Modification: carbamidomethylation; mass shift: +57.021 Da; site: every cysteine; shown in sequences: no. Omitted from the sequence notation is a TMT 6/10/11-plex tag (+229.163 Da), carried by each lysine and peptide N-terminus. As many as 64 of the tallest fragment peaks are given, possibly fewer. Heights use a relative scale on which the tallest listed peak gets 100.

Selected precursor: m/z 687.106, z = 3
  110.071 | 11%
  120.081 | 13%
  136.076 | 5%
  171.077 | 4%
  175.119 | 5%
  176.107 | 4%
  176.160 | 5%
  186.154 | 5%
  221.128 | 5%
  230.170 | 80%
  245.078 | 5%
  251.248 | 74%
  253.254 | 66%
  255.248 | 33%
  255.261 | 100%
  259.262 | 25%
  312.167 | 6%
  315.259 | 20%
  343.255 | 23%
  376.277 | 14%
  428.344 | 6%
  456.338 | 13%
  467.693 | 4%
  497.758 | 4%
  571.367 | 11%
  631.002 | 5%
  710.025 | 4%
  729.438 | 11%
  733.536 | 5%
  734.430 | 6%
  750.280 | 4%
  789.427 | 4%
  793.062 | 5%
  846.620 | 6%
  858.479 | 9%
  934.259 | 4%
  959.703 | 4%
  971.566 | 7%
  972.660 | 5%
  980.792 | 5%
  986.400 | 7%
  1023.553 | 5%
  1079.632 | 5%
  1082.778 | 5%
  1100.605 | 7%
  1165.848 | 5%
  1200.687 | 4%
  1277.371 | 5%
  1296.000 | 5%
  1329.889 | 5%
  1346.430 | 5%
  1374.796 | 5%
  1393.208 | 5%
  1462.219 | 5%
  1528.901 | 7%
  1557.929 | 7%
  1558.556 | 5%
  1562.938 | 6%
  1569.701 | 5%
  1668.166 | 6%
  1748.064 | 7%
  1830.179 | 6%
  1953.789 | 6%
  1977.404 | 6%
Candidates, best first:
* LIGTDELELLKK (99%)
Calculated mass: 2058.2909 Da | Bonds covered: 9 of 11 | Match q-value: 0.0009 | From protein: Uncharacterized protein (MGAL_10B005902, A0A8B6GYD3) | Taxon: Mytilus galloprovincialis | Order taken from the database: G3-D5
Peak annotations: 230.170: tag ion, 343.255: b1, 315.259: a1, 376.277: y1, 456.338: b2, 729.438: b5, 858.479: b6, 1100.605: b8, 971.566: b7, 428.344: a2, 846.620: y3, 733.536: y2, 959.703: y4

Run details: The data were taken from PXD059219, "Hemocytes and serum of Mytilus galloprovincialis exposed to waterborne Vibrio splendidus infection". The sample under study is from Mytilus galloprovincialis. The proteins had been digested by trypsin. What were the spectra measured on? LTQ Orbitrap Elite.